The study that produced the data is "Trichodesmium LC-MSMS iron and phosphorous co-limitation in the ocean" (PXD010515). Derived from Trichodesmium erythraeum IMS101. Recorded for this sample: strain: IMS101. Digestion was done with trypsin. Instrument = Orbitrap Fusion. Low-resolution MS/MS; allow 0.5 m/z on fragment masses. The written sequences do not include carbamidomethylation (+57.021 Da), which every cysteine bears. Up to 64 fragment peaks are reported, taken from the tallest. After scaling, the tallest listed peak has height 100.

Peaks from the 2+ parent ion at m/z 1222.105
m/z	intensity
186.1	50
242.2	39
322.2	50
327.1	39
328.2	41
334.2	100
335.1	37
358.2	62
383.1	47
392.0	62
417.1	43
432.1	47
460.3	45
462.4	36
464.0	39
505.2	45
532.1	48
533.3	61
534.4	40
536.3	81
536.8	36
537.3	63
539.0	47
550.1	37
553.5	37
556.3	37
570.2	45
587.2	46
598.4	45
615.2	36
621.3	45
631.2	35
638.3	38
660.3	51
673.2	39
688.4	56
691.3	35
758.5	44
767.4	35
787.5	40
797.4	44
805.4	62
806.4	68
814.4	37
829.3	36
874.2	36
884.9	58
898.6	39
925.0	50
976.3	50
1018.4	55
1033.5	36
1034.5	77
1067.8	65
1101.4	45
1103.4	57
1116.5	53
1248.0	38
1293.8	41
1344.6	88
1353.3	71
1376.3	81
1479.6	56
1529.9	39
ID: GYLITSSELADLM[Oxidation]DINASAVTSR
Probability: 90%
Theoretical neutral mass: 2442.1948 Da
Matched intensity: 14%
Backbone bonds with an ion: 8 of 22
Organism: Trichodesmium erythraeum
Neutral mass: 2442.195 Da
Order not fixed by the main ion series: G1-L3, I4-L9, A10-D11, L12-M13, D14-I15, A17-S18, V20-R23
Interpreted peaks:
334.2 b3
462.4 y4
533.3 y5
691.3 y7
805.4 y8
1033.5 y10
1293.8 y12
1479.6 y14